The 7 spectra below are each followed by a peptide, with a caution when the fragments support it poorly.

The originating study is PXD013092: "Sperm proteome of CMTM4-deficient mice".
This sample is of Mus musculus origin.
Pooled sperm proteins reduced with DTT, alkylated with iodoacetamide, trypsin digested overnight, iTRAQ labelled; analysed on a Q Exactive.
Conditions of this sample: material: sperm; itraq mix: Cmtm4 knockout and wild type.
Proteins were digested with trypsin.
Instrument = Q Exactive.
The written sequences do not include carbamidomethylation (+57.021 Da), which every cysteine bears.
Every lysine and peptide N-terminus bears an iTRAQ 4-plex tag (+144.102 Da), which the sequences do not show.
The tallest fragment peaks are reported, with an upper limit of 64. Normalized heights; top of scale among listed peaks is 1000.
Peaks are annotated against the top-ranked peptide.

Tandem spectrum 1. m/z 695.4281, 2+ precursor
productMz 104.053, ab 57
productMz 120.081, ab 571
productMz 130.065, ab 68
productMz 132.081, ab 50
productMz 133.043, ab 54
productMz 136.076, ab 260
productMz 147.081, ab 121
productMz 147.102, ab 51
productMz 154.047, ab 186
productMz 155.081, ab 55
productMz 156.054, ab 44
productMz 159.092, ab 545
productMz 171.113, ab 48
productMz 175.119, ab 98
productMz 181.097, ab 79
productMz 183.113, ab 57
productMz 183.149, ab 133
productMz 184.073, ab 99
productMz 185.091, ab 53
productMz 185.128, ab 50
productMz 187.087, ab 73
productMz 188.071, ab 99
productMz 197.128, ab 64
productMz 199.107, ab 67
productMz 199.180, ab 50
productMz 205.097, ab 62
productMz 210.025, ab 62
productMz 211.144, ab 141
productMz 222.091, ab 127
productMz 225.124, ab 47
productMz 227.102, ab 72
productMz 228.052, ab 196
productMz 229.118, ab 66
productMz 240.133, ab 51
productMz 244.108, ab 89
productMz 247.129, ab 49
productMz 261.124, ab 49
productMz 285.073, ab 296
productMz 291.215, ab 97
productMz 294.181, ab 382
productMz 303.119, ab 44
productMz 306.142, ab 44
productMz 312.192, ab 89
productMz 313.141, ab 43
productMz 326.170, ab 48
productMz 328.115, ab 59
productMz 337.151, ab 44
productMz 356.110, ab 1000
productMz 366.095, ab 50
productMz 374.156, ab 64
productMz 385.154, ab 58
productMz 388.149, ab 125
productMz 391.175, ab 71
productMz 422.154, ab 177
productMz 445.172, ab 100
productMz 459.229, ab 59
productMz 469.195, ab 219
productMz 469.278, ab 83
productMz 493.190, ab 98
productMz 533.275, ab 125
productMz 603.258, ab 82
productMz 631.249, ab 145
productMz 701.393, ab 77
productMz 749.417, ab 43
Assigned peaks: none made
Best candidate: unassigned

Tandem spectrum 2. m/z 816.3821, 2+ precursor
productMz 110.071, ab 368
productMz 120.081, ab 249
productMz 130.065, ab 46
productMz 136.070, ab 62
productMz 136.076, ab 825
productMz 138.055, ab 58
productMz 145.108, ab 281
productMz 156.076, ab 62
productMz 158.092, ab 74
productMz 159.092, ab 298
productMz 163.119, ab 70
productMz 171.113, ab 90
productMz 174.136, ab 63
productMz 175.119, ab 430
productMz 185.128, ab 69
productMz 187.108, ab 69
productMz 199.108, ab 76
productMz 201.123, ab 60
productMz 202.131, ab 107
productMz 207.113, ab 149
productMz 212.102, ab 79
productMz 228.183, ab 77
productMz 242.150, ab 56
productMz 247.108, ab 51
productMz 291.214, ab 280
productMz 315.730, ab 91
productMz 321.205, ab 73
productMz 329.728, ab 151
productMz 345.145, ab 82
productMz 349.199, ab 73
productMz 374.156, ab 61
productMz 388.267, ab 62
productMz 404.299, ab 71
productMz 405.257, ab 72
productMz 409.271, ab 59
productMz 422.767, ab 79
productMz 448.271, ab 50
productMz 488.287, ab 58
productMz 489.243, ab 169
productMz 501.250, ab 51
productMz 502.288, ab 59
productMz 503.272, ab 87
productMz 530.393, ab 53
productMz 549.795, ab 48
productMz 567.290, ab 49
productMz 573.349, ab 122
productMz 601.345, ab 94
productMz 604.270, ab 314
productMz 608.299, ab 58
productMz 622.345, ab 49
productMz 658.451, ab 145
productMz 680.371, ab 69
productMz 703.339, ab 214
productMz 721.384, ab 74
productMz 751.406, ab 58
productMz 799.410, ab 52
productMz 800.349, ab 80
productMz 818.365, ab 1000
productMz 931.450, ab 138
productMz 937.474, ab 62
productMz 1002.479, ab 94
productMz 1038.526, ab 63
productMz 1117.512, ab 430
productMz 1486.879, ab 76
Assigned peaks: none made
Best candidate: unidentified

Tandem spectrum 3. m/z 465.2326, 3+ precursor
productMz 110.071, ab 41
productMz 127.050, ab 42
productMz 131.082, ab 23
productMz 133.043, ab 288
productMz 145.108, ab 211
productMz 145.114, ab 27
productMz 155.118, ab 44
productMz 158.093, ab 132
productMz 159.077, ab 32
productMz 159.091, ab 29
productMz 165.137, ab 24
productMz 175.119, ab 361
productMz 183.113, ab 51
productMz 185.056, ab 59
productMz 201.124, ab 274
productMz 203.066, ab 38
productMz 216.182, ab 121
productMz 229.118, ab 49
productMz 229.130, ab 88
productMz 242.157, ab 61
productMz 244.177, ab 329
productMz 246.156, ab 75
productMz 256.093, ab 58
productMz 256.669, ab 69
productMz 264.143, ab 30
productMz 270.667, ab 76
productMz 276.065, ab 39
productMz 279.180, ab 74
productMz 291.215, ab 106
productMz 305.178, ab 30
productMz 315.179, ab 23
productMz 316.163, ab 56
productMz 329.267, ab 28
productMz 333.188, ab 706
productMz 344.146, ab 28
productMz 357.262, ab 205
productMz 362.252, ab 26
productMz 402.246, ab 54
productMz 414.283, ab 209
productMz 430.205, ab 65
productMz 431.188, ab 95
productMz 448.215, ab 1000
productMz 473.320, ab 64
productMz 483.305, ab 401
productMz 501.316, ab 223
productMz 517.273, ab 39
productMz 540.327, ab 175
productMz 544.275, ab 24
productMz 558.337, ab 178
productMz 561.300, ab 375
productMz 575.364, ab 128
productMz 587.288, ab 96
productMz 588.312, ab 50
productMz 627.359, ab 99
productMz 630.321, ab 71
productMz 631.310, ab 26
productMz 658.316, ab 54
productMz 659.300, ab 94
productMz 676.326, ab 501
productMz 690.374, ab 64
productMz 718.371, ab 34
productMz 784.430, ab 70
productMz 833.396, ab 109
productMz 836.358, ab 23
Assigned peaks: none made
Best candidate: not identified

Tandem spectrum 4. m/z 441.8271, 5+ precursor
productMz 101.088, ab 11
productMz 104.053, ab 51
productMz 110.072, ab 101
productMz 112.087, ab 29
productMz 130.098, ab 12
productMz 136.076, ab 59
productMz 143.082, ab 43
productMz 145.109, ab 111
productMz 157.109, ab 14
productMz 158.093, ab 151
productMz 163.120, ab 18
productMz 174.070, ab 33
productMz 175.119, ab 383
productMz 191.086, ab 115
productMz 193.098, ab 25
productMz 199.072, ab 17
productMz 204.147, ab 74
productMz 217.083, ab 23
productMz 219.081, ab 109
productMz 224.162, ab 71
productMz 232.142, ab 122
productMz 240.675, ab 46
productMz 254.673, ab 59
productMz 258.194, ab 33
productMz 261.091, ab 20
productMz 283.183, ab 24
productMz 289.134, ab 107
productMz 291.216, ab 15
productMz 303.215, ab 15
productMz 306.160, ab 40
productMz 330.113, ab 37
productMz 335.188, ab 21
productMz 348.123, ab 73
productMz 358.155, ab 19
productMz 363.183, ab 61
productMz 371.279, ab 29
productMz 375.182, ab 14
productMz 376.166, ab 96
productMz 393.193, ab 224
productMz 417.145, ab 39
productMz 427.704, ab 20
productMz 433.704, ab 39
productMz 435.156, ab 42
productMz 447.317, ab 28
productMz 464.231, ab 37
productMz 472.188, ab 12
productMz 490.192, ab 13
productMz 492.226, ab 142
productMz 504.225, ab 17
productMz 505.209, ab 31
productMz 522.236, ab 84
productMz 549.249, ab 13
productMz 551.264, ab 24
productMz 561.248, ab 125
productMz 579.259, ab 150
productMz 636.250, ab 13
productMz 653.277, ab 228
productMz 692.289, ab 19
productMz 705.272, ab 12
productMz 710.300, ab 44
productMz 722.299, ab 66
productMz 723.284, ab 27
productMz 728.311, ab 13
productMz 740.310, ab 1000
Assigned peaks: none made
Best candidate: no reliable match

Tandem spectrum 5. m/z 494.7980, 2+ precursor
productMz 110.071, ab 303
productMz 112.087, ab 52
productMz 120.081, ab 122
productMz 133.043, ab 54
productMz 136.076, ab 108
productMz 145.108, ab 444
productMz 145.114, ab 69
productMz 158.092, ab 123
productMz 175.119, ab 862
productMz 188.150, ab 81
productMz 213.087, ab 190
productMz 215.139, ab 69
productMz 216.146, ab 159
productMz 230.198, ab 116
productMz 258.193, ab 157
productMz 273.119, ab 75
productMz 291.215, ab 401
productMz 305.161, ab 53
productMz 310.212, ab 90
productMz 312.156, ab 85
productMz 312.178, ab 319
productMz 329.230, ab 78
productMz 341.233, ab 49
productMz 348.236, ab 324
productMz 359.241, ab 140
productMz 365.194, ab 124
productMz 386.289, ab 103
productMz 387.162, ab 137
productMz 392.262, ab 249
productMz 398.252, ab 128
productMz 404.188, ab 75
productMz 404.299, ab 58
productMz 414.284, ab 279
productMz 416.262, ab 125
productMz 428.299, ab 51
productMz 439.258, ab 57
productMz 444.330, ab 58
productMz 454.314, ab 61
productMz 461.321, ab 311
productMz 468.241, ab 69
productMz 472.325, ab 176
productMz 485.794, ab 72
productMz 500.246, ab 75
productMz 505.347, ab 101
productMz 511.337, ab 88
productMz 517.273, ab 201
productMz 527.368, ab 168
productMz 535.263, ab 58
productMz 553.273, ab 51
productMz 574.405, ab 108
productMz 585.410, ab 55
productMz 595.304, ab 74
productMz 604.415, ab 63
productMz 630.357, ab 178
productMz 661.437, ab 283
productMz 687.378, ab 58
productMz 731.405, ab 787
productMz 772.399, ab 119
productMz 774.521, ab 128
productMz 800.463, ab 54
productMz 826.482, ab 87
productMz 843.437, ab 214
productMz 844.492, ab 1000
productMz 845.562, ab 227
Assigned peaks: 112.087 = Imm-R-NH3 | 145.108 = whole tag | 158.092 = y1-NH3 | 175.119 = y1 | 230.198 = a1 | 258.193 = b1 | 273.119 = y2-NH3 | 341.233 = b2-H2O | 359.241 = b2 | 387.162 = y3-NH3 | 404.188 = y3 | 444.330 = a3 | 454.314 = b3-H2O | 472.325 = b3 | 485.794 = precursor-H2O^2+ | 500.246 = y4-NH3 | 517.273 = y4 | 585.410 = b4 | 630.357 = y5 | 731.405 = y6
Best candidate: LTILNDR, 0.75

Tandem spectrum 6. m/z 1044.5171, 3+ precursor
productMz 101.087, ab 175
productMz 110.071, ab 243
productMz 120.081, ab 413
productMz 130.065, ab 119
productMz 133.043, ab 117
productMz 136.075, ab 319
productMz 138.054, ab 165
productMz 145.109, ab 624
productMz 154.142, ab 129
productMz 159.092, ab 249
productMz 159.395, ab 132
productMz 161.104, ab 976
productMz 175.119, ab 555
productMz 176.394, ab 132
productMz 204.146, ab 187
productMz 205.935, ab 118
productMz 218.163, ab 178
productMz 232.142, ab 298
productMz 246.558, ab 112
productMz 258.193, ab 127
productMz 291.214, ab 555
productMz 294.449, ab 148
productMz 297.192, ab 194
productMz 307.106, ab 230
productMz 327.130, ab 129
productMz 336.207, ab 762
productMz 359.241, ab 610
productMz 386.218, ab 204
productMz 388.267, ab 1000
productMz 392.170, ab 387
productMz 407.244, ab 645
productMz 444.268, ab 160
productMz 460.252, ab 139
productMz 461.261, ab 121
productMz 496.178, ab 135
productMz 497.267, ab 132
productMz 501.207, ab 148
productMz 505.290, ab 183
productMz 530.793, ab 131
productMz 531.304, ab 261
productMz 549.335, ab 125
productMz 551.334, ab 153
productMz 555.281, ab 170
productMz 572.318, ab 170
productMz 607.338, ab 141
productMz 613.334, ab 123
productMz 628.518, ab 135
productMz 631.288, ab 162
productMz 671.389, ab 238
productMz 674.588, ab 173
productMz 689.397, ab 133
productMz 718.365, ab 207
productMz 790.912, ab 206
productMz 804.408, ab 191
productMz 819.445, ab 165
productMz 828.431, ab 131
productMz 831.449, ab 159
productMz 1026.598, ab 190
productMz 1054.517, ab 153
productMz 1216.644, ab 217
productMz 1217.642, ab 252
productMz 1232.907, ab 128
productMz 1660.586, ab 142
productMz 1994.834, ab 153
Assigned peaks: none made
Best candidate: no reliable match

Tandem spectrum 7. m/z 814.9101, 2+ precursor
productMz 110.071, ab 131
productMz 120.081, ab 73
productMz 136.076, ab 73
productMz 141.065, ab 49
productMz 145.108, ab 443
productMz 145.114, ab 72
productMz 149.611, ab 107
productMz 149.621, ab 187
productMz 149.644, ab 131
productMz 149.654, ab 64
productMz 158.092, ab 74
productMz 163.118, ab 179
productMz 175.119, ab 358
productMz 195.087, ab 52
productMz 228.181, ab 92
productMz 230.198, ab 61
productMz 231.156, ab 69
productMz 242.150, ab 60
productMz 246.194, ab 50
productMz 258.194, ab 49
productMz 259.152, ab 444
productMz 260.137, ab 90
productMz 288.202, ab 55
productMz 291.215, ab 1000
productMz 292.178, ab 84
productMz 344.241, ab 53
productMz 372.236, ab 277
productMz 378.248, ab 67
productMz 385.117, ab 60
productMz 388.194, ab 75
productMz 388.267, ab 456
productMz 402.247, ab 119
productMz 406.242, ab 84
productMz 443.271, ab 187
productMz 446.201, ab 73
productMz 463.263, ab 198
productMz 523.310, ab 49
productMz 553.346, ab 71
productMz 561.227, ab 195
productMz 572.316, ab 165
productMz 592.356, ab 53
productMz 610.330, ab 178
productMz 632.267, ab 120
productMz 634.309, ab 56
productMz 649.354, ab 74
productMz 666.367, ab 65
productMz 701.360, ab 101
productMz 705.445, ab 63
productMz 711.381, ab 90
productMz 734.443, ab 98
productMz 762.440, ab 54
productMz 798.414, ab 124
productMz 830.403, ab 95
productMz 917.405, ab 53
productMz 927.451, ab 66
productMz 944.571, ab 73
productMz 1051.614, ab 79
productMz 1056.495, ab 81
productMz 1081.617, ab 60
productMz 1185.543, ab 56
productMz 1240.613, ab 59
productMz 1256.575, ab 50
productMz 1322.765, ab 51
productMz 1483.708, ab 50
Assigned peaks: none made
Best candidate: unassigned